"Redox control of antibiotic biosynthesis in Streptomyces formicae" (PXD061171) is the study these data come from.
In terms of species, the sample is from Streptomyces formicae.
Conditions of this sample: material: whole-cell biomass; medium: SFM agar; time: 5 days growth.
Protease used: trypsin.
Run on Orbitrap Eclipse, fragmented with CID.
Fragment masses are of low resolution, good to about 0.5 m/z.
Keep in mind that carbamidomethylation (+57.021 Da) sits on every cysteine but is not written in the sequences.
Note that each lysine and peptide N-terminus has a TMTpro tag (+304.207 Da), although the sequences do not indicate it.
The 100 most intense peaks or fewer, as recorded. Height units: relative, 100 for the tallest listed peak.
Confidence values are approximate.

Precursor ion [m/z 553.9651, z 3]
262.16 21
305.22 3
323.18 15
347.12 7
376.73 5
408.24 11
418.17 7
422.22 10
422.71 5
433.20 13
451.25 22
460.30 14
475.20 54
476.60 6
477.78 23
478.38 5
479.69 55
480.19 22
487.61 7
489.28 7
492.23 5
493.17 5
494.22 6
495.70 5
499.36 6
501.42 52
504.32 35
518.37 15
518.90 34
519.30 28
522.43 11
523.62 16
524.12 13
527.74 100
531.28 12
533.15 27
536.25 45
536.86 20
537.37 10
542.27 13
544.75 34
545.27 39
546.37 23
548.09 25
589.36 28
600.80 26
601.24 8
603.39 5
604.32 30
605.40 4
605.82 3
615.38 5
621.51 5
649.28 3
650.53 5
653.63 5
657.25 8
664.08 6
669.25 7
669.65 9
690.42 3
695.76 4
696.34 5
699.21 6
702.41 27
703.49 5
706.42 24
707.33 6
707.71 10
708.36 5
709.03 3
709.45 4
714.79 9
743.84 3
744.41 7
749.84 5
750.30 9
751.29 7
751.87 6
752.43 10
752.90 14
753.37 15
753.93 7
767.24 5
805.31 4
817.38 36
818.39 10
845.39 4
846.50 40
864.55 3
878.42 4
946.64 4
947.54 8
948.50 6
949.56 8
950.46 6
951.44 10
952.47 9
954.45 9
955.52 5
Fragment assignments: 347.12: y3; 422.22: b4²⁺; 433.20: b1; 460.30: y4; 477.78: y8²⁺; 479.69: b5²⁺; 518.37: a2; 536.25: b6²⁺; 548.09: precursor-H2O³⁺; 589.36: y5; 600.80: b7²⁺; 702.41: y6; 703.49: y6 isotope; 706.42: b3; 707.33: b3 isotope; 817.38: y7; 818.39: y7 isotope; 954.45: y8; 955.52: y8 isotope
ID: QICHDLELTAR
Certainty: 0.99
Elemental formula: C64[13C]7H119N19[15N]2O22S
Precursor mass error: -0.0 ppm
Bonds covered: 7 of 10
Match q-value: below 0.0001
Protein: Phytanoyl-CoA dioxygenase (KY5_6964c, A0A291QK82)
Residues: 212-222
Taxon: Streptomyces formicae
Measured neutral mass: 1658.873 Da
Order not fixed by the main ion series: I2-C3, T9-R11